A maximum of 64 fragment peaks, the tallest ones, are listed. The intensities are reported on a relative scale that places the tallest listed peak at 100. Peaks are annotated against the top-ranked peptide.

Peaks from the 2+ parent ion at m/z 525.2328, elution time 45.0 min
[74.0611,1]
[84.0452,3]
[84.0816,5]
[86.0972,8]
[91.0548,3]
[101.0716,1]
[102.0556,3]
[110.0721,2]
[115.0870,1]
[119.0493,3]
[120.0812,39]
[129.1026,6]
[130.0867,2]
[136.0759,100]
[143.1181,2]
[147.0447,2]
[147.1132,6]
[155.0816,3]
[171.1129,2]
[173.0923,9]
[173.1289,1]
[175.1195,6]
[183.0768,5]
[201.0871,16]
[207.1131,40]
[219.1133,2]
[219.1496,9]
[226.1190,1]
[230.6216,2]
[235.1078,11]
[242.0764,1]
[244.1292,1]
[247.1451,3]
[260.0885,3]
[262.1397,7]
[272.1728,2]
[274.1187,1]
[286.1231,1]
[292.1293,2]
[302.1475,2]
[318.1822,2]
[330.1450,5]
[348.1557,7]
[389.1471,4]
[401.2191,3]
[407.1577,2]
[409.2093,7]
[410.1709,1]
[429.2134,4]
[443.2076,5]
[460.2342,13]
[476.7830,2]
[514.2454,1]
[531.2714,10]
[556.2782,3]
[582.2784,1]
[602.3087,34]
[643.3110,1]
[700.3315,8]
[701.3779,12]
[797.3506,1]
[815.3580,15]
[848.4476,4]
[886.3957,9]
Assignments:
y1	147.11
y2	262.14
y3	409.21
y4	556.28
y5	643.31
y6	700.33
y7	815.36
y8	886.40
b2	235.11
b4	407.16
y1-H2O	129.10
y1-NH3	130.09
y2-H2O	244.13
y7-H2O	797.35
b4-H2O	389.15
a2	207.11
internal-DGS-H2O	242.08
internal-DGS	260.09
internal-GSF-H2O	274.12
internal-GSF	292.13
internal-FFD	410.17
immonium K-NH3	84.08
immonium F	120.08
immonium Y	136.08
Candidate: YADGSFFDK
Confidence in the match: 0.99
PTMs: none
Chemical formula: C49H64N10O16
Explained intensity: 59%
Bonds covered: 8 of 8
Protein match: Ribonucleoside-diphosphate reductase (Pden_4377, A1BA97)
Position in protein: 524-532
Neutral mass: 1048.451 Da
Residues the ladder does not order: none

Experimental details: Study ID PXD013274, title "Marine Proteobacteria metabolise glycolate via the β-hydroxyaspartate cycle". In terms of species, the sample is from Paracoccus denitrificans PD1222. The sample: strain: PD1222; material: cells; time: mid-exponential phase; extract: SDS lysate, tryptic peptides (SP3). enzyme=trypsin. Data were collected on Q Exactive.